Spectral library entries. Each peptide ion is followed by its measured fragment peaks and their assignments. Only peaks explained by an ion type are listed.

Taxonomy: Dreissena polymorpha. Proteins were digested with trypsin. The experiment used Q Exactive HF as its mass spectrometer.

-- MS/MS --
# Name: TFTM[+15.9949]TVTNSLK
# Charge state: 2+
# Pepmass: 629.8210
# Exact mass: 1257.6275
120.08|28 = imm(F)
129.10|42 = y1-H2O
130.09|9 = y1-NH3
147.11|14 = y1
221.13|100 = a2
231.08|4 = internal TM[+15.9949]-H2O
249.09|12 = internal TM[+15.9949]
249.12|23 = b2
260.20|4 = y2
347.23|7 = y3
461.27|8 = y4
496.76|5 = y9-H2O^2
562.32|21 = y5
661.39|12 = y6
762.44|25 = y7
845.47|10 = y8-CH4SO
909.47|7 = y8
946.52|19 = y9-CH4SO
1010.52|10 = y9
Match probability: 99%

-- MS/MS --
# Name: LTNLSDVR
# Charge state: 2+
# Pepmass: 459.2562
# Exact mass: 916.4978
72.08|23 = imm(V)
74.06|11 = imm(T)
86.10|100 = imm(L/I)
87.06|10 = imm(N)
158.09|5 = y1-NH3
175.12|21 = y1
187.14|26 = a2
197.13|4 = b2-H2O
215.14|13 = b2
216.10|6 = internal TN
274.19|72 = y2
311.17|4 = b3-H2O
329.18|5 = b3
476.24|18 = y4
589.33|12 = y5
686.34|6 = y6-NH3
703.37|32 = y6
804.42|9 = y7
Match probability: 99%

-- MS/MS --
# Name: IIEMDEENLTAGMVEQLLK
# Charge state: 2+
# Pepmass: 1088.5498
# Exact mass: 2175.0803
199.18|100 = a2
227.18|69 = b2
260.20|19 = y2
356.22|52 = b3
358.11|19 = internal EMD-H2O
376.12|19 = internal EMD
501.34|24 = y4
630.38|35 = y5
729.45|23 = y6
917.51|75 = y8
988.55|72 = y9
1202.69|29 = y11
1316.72|36 = y12
1445.77|24 = y13
Match probability: 99%